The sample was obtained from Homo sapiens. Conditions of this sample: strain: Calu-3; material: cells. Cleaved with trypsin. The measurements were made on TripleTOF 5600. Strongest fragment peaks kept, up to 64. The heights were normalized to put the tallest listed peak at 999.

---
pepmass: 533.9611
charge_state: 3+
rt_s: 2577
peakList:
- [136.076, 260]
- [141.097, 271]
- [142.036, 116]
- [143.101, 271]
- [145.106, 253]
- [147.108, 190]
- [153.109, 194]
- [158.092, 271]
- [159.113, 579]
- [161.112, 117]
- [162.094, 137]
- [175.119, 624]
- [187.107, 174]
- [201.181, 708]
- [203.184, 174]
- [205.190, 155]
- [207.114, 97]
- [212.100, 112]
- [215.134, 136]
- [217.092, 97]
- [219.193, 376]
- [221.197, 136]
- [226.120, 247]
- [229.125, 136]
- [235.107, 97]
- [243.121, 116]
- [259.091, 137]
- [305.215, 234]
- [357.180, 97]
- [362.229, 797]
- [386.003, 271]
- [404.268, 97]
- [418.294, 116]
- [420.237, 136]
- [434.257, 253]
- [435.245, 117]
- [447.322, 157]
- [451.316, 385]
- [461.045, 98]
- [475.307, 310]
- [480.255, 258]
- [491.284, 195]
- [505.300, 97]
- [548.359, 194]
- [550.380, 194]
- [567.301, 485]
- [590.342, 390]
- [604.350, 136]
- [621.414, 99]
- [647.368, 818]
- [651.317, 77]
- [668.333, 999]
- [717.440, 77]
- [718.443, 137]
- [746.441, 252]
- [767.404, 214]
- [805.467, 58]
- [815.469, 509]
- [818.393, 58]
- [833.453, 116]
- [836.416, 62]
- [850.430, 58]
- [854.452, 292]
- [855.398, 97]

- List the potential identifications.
  [+304.2054]-GIDGVSVTSFSAR (very strong, 99%)

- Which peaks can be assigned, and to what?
  158.09 y1-NH3
175.12 y1
362.23 b1
447.32 a2
480.26 y4
590.34 b3
647.37 b4
651.32 y6-NH3
668.33 y6
718.44 a5
746.44 b5
767.40 y7
805.47 a6
815.47 b6-H2O
833.45 b6
836.42 y8-H2O
854.45 y8